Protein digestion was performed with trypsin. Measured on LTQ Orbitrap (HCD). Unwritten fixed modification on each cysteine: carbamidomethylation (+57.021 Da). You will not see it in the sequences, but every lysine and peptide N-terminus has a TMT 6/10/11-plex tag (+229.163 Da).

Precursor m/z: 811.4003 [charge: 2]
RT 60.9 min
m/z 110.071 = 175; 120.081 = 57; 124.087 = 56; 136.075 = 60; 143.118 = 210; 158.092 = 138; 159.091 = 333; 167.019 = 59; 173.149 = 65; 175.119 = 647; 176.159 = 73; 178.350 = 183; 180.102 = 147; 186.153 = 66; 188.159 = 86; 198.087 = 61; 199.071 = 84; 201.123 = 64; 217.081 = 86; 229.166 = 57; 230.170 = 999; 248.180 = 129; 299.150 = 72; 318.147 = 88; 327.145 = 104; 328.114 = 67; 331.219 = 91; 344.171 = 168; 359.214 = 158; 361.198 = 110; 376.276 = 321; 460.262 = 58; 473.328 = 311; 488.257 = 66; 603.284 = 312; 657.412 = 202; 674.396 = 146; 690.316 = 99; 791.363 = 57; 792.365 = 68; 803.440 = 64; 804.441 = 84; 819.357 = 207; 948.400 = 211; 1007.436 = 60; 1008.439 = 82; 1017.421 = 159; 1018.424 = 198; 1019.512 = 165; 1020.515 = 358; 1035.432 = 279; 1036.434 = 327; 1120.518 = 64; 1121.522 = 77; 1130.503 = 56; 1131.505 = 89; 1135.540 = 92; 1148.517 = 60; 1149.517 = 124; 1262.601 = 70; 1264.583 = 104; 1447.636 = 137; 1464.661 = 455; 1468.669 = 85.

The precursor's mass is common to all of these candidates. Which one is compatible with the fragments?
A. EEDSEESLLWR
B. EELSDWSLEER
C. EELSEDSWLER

A (EEDSEESLLWR). Matched b and y ions per candidate: 13 for A, 3 for B and 3 for C.

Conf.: 0.99
Identified fragments:
- tag ion, 230.170
- y1, 175.119
- imm W, 159.091
- b7 13C, 1036.434
- b3, 603.284
- b7, 1035.432
- b6, 948.400
- b5, 819.357
- b7-H2O 13C, 1018.424
- y2-NH3, 344.171
- y8, 1019.512
- b7-H2O, 1017.421
- b1, 359.214
- y5, 674.396
- y1-NH3, 158.092
- y2, 361.198
- b4, 690.316
- a1, 331.219
- a8 13C, 1121.522
- b2, 488.257
- a8, 1120.518
- y6, 803.440
- b8, 1148.517
- a7, 1007.436
- a2, 460.262
- a5, 791.363
- b8-H2O, 1130.503